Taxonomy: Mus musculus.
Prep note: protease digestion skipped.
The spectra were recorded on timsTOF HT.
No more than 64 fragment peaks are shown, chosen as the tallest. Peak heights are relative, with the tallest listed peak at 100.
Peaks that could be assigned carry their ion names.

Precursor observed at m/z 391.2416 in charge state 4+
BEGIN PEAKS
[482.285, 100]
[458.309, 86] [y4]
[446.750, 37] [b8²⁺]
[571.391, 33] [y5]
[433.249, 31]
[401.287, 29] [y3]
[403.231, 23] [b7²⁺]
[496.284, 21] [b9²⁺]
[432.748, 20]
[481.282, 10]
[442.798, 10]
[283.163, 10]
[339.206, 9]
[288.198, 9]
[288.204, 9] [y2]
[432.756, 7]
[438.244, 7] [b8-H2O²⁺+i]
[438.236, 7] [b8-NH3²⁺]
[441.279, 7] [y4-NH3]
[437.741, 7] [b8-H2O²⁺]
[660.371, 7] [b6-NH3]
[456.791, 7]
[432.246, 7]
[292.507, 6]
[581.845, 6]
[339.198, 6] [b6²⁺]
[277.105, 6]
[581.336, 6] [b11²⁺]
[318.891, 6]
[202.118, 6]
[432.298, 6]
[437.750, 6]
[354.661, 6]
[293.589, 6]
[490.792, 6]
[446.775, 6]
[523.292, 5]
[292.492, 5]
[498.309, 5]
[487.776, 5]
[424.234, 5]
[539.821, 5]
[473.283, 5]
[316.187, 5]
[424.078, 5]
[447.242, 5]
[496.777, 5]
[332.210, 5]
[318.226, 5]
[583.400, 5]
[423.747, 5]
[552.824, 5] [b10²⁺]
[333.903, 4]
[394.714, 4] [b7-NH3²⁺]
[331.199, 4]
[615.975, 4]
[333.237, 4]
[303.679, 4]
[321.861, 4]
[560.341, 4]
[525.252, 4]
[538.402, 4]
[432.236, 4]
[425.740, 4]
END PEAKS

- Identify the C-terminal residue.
  Arginine (R).

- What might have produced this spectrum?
  AVRGRHQSVIGLLR (99%)